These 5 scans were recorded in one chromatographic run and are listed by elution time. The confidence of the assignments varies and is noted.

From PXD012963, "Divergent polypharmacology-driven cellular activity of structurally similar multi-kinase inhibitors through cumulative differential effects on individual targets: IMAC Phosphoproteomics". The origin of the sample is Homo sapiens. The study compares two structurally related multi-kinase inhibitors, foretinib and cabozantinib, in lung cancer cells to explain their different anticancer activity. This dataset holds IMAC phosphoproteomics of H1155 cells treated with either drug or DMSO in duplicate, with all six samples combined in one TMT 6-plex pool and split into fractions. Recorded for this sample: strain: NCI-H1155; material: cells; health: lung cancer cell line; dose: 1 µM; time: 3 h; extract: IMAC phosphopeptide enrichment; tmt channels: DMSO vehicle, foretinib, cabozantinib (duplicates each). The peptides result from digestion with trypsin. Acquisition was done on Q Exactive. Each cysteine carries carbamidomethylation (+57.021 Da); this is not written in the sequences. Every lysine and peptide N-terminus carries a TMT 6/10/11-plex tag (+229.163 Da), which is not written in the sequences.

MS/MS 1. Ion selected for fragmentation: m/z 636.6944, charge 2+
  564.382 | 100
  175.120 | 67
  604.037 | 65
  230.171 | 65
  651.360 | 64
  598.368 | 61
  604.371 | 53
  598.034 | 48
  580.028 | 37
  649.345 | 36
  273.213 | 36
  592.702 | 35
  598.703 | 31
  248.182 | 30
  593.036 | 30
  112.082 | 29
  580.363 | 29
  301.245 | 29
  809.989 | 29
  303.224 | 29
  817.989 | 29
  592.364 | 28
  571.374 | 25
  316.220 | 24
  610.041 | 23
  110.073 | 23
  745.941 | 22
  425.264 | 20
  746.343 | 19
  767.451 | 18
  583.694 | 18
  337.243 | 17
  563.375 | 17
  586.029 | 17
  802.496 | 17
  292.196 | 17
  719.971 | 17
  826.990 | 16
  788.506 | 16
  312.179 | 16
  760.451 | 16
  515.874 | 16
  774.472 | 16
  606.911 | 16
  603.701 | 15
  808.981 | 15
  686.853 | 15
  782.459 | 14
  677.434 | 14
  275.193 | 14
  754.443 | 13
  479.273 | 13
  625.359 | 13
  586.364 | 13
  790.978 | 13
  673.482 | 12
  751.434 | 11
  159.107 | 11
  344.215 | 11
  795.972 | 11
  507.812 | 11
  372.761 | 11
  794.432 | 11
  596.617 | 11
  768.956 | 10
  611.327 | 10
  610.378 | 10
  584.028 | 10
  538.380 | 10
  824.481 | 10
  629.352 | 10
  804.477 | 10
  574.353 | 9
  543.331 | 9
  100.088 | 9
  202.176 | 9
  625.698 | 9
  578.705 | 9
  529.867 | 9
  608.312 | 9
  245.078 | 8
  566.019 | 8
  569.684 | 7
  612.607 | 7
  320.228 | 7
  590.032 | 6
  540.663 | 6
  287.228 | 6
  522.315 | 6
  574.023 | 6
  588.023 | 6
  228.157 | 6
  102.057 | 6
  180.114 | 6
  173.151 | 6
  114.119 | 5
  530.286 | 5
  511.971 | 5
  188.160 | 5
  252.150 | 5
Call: no confident match

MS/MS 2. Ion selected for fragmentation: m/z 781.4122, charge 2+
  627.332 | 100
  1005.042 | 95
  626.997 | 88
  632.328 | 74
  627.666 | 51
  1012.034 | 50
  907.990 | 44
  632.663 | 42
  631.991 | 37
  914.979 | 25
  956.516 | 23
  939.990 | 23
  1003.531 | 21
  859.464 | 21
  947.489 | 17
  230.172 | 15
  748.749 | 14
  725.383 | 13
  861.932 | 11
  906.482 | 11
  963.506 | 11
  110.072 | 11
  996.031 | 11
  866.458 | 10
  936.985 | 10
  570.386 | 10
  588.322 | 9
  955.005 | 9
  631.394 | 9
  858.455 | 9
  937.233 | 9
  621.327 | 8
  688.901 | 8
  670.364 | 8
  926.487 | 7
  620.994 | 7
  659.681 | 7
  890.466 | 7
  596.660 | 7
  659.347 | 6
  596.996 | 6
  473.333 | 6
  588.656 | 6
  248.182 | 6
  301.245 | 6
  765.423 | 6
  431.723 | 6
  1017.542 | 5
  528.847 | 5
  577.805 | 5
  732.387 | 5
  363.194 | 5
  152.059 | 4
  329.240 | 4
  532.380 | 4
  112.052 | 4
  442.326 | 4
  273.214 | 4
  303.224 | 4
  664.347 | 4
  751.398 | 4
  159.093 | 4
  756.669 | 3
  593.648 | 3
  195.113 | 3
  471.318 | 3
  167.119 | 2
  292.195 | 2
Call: no peptide assigned

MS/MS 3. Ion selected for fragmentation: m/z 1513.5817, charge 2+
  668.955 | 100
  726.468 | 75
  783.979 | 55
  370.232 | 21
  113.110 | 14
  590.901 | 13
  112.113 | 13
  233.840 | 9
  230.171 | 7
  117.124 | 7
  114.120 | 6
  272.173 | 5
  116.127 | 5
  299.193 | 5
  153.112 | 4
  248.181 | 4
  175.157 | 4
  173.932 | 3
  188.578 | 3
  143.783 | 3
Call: unknown

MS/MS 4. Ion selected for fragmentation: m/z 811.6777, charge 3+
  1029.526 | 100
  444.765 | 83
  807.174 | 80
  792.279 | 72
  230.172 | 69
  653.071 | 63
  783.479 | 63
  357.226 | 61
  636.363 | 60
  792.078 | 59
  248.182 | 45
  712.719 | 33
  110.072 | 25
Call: no peptide assigned

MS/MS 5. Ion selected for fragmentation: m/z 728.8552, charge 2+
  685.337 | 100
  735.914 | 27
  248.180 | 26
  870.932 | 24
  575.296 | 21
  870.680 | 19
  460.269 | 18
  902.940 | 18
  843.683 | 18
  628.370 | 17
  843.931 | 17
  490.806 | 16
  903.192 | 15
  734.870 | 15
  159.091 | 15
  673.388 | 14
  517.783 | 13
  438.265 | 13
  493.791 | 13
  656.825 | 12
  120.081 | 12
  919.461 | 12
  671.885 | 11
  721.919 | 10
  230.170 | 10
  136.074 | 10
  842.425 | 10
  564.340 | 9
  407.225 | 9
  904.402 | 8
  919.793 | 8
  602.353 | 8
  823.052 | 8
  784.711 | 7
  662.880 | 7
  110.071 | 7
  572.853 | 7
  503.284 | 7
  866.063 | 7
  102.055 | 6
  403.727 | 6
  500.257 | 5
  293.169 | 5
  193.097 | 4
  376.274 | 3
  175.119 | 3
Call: WSVS[Phospho]IDERR - 0.50
Fragment annotation:
102.06 imm E
159.09 imm W
175.12 y1
230.17 whole tag
460.27 y3
503.28 b2
575.30 y4
602.35 b3